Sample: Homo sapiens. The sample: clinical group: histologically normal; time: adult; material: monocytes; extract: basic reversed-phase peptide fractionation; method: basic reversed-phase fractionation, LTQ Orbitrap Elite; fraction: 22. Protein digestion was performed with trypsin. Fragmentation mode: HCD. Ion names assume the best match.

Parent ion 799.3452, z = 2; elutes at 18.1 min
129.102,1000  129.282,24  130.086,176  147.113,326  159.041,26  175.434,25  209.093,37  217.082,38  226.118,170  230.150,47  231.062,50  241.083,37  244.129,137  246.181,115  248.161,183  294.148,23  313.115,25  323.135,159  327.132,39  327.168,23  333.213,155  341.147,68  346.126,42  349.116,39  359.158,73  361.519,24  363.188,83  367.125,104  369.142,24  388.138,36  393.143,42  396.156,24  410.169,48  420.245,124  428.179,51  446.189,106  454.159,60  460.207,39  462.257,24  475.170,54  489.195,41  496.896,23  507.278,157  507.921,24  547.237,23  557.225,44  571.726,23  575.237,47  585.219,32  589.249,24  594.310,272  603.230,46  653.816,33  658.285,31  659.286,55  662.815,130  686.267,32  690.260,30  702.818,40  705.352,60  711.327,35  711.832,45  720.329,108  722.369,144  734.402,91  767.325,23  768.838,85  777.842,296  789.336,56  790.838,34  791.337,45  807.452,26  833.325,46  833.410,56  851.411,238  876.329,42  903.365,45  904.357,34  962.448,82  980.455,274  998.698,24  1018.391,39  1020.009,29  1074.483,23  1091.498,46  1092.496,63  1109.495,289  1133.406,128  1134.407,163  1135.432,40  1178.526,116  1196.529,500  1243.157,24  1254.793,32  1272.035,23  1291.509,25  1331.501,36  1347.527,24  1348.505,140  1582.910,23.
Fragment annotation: {"y1-H2O": 129.102, "y1-NH3": 130.086, "y1": 147.113, "b1": 159.041, "int(SE)": 217.082, "int(DK)": 244.129, "y2": 246.181, "y3": 333.213, "int(SEE)": 346.126, "int(EEE)": 388.138, "y4": 420.245, "int(DKSE)": 460.207, "int(SEEE)": 475.170, "b4": 489.195, "y5": 507.278, "y6": 594.310, "y12-H2O²⁺": 653.816, "y12²⁺": 662.815, "y13-H2O²⁺": 711.327, "y13-H2O²⁺ M+1": 711.832, "y13²⁺": 720.329, "y7": 722.369, "precursor-NH3²⁺": 790.838, "precursor-NH3²⁺ M+1": 791.337, "y8": 851.411, "b7": 876.329, "y9-H2O": 962.448, "y9": 980.455, "y10": 1109.495, "y11-H2O": 1178.526, "y11": 1196.529}
Possible peptides:
1. [Carbamyl]-N[Deamidated]DKSEEEQSSSSVK (0.99)
Modifications: carbamylation on the N-terminus and deamidation on N1 | Theoretical neutral mass: 1596.6751 Da | Mass error: +0.5 ppm | Share of listed intensity explained: 56% | Backbone bonds with an ion: 13 of 13 | Protein match: Heterogeneous nuclear ribonucleoproteins C1/C2 (HNRNPC, P07910) | Protein's organism: Homo sapiens | Observed mass: 1596.676 Da | Order not fixed by the main ion series: none